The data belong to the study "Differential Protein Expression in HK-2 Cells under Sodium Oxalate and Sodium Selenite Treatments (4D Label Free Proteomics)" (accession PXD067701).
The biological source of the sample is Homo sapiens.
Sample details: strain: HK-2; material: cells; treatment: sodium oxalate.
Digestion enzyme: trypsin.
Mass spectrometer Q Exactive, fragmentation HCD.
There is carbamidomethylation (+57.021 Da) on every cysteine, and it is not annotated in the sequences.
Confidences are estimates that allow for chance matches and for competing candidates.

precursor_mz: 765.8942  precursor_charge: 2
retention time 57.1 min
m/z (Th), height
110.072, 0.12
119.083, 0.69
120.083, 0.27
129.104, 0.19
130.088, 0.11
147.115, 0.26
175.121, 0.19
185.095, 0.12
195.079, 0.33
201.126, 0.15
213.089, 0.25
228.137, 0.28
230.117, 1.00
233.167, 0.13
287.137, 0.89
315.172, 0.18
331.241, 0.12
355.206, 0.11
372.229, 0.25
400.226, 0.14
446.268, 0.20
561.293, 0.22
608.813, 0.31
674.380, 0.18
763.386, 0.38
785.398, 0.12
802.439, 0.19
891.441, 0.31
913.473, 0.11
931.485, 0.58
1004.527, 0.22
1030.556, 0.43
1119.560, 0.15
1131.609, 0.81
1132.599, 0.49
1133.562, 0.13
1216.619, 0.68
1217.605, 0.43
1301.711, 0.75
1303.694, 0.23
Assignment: GGLSPDLQSMEQIR
Chance of being right: 99%
Competing matches: none in contention
Mods: none
Chemical formula: C63H107N19O23S
Theoretical neutral mass: 1529.7508 Da
Precursor error: +15.1 ppm
Backbone bonds with an ion: 7 of 13
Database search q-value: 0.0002
Observed mass: 1529.774 Da
Stretches of unproven order: G1-L3, S9-I13
Fragment matches: y10 = 1216.619 | y6 = 763.386 | y7 = 891.441 | y10^2 = 608.813 | b3 = 228.137 | y8 = 1004.527 | y1 = 175.121 | b4 = 315.172 | y9 = 1119.560